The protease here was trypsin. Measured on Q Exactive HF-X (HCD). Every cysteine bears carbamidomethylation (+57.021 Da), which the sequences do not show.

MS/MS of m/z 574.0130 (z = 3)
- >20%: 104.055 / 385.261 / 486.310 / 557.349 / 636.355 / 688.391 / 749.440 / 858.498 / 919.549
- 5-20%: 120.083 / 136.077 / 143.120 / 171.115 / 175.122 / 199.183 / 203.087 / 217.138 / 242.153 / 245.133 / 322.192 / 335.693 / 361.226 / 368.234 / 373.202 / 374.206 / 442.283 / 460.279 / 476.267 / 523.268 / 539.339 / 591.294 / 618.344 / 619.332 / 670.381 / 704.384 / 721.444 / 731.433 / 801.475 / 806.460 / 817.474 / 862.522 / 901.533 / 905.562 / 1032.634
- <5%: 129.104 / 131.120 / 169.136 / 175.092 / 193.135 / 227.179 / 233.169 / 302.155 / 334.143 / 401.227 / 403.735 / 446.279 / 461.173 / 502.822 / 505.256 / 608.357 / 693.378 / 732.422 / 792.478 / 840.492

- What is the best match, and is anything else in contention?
  - LNGHTILIGLMATPIR, probability 0.99

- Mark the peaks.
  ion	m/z
y(5)	557.349
y(6)	688.391
b(9)	919.549
y(4)	486.310
y(3)	385.261
y(8)	858.498
b(7)	749.440
M immonium	104.055
b(6)	636.355
b(10)	1032.634
y(1)	175.122
y(5)-H2O	539.339
y(3)-NH3	368.234
int. IG-CO	143.120
y(7)	801.475
b(6)-H2O	618.344
b(8)	862.522
y(6)-H2O	670.381
int. LM	245.133
b(7)-H2O	731.433
int. LM-CO	217.138
int. IG	171.115
b(9)++	460.279
b(5)	523.268
int. IL-CO	199.183
y(6)-H2O++	335.693
b(9)-H2O	901.533
a(7)	721.444
int. MA	203.087
b(6)-NH3	619.332
y(3)++	193.135
y(8)-H2O	840.492
a(6)	608.357
int. MA-CO	175.092
int. GLM	302.155
b(5)-H2O	505.256
int. IL	227.179

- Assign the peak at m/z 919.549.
  The signal at m/z 919.549 corresponds to b(9), namely the first 9 residues (LNGHTILIG), charge 1+.

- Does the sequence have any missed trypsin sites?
  Count: 0.

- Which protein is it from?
  Shikimate dehydrogenase (NADP(+)) (aroE, A0A7Z8G3W0, Carnobacterium divergens), residues 5 to 20.

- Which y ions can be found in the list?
  y1, y3, y4, y5, y6, y7 and y8.